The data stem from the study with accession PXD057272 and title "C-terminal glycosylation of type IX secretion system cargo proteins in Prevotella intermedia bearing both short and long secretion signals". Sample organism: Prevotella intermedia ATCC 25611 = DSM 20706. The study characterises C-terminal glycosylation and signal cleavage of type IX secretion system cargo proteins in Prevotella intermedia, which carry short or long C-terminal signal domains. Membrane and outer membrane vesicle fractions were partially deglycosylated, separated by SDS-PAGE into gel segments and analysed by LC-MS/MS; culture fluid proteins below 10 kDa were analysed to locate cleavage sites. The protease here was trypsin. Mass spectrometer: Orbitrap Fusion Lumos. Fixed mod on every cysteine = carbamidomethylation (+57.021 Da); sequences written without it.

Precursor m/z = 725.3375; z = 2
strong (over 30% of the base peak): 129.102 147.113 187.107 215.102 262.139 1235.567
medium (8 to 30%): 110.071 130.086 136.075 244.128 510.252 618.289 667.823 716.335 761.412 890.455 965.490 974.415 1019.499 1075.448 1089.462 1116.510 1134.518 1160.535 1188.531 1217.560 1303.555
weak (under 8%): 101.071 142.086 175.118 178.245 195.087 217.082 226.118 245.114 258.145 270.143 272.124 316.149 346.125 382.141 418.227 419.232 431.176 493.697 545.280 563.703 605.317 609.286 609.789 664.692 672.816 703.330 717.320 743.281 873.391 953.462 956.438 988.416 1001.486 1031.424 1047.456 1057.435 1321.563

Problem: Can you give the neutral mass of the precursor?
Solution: It comes to 1448.660 Da, via (m/z − 1.00728) × 2.

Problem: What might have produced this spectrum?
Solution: DVTDEERETIDK (confidence 99%)

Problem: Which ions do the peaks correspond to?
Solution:
y_1-H2O	129.10
y_1-NH3	130.09
y_1	147.11
a_2	187.11
b_2	215.10
internal TD	217.08
y_2-H2O	244.13
y_2-NH3	245.11
y_2	262.14
b_3	316.15
internal TDE	346.13
b_4	431.18
y_8²⁺	510.25
y_5	605.32
y_10-H2O²⁺	609.29
y_10²⁺	618.29
y_11²⁺	667.82
p-H2O²⁺	716.34
y_6	761.41
y_7	890.46
b_8	974.42
y_8-H2O	1001.49
y_8	1019.50
a_9	1047.46
b_9-H2O	1057.44
b_9	1075.45
y_9-H2O	1116.51
y_9	1134.52
a_10	1160.54
b_10	1188.53
y_10-H2O	1217.56
y_10	1235.57
b_11	1303.56

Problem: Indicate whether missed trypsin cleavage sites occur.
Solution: Yes; the enzyme missed 1, after R7.

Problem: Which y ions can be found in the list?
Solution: y1, y2, y5, y6, y7, y8, y9, y10 and y11.